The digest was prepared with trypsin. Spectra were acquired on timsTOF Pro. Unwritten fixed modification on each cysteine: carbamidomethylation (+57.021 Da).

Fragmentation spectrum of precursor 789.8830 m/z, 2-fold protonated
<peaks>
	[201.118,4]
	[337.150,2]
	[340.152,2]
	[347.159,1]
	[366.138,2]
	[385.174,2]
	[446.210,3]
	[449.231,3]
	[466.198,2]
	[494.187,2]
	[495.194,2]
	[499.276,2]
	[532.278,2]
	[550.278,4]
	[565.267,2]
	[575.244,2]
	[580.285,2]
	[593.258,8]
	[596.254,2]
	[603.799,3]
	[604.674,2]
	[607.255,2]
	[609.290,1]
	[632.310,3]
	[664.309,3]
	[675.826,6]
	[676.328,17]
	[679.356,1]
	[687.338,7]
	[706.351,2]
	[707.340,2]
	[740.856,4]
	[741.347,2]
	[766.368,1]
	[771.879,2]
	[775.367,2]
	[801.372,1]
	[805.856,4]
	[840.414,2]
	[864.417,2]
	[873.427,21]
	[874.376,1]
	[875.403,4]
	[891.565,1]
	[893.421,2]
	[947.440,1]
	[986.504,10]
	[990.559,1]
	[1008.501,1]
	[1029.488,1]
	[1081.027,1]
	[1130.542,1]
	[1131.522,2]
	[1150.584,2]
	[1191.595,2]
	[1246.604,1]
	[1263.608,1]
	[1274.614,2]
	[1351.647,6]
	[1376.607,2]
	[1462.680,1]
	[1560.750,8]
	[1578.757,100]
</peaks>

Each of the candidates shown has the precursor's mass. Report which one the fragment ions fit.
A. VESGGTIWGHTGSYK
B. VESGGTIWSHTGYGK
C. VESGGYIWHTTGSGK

Answer: C

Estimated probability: 99%
Peak labels: 347.159 [internal TTGS] | 449.231 [y5] | 532.278 [y6-H2O] | 550.278 [y6] | 565.267 [a6] | 575.244 [b6-H2O] | 593.258 [b6] | 603.799 [y11++] | 632.310 [y12++] | 675.826 [y13++] | 687.338 [y7] | 706.351 [b7] | 873.427 [y8] | 986.504 [y9] | 1029.488 [b9] | 1130.542 [b10] | 1246.604 [y12-NH3] | 1263.608 [y12] | 1462.680 [y14-NH3] | 1578.757 [precursor]